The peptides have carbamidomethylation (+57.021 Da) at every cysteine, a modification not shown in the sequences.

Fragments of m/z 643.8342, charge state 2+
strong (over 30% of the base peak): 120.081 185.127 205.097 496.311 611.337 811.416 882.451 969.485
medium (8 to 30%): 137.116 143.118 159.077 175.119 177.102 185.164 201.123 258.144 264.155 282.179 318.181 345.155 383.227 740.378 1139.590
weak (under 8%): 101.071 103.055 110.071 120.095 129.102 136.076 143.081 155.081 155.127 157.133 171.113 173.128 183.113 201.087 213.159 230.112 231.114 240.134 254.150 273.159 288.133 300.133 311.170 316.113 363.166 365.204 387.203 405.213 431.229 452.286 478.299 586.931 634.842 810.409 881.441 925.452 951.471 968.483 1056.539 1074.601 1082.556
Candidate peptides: {"FGLSAAEDITPR(+10)": "almost certain"}
Theoretical neutral mass: 1285.6542 Da; Matched intensity: 76%; From protein: Protein PAXX (PAXX, Q9BUH6); Protein positions: 64-75
Fragment ions: 185.127 y1 +R(+10) | 282.179 y2 +P | 383.227 y3 +T | 496.311 y4 +I | 611.337 y5 +D | 740.378 y6 +E | 811.416 y7 +A | 882.451 y8 +A | 969.485 y9 +S | 1139.590 y11 +GL | 205.097 b2 +FG | 318.181 b3 +L | 405.213 b4 +S | 478.299 y4-H2O | 951.471 y9-H2O | 387.203 b4-H2O | 177.102 a2 | 143.081 int(AA) | 143.118 int(GL-CO) | 159.077 int(SA) | 171.113 int(GL) | 173.128 int(LS-CO) | 183.113 int(LS-H2O) | 201.087 int(AE) | 201.123 int(LS) | 230.112 int(SAA) | 240.134 int(GLS-H2O) | 258.144 int(GLS) | 316.113 int(AED) | 120.081 imm. F

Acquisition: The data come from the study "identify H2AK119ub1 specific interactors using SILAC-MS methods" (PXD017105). The sample under study is from Homo sapiens. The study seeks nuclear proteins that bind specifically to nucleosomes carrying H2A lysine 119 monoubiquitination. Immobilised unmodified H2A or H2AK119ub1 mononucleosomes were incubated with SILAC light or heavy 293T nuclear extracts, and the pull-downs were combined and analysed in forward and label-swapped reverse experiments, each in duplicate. The sample: strain: HEK293T; material: nuclear extract pull-down; extract: mononucleosome pull-down, in-gel digest; bait: H2AK119ub1 mononucleosome and unmodified H2A mononucleosome mixed. Proteins were digested with trypsin. The fragmentation method was HCD, and the measurements were made on Q Exactive.